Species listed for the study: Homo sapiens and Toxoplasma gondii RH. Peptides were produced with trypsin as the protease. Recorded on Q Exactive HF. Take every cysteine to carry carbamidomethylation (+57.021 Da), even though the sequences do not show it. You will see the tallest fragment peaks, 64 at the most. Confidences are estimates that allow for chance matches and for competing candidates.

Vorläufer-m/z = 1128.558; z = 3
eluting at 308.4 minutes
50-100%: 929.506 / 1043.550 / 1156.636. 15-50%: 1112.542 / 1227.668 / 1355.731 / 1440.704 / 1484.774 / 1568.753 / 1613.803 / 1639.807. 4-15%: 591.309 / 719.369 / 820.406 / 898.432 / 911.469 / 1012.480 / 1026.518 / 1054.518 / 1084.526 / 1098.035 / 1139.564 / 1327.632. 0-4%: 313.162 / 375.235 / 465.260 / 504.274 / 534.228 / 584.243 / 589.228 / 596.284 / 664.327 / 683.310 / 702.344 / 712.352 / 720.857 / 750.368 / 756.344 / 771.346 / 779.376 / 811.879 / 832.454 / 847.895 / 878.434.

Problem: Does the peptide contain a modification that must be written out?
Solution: No modifications to list.

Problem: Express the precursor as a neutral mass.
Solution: Result 3382.652 Da; calc: (m/z − 1.00728) × 3.

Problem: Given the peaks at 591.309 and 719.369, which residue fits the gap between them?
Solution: Observed difference: 128.060. Matching residue: glutamine (Q). Residue mass: 128.059.

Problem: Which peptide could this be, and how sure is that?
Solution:
  GTTAVSPDHFVSQLQAMEEQALNPIQSESLR | high, 99%

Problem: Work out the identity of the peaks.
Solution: y3 (375.235), y8(2+) (465.260), y4 (504.274), y5 (591.309), int. PDHFV (596.284), b13(2+) (664.327), int. PDHFVS (683.310), y6-NH3 (702.344), b14-NH3(2+) (712.352), y6 (719.369), b14(2+) (720.857), b16(2+) (820.406), y7 (832.454), y8 (929.506), y9-NH3 (1026.518), y9 (1043.550), y19-NH3(2+) (1084.526), b11 (1112.542), y10 (1156.636), y11 (1227.668), b13 (1327.632), y12 (1355.731), b14 (1440.704), y13 (1484.774), b15 (1568.753), y14 (1613.803), b16 (1639.807)

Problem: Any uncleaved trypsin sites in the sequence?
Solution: No missed sites.

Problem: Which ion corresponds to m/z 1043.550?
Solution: m/z 1043.550 corresponds to y9, i.e. the last 9 residues (NPIQSESLR), charge 1+.

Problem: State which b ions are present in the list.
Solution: b11, b13, b14, b15 and b16.

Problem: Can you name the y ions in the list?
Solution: y3, y4, y5, y6, y7, y8, y9, y10, y11, y12, y13 and y14.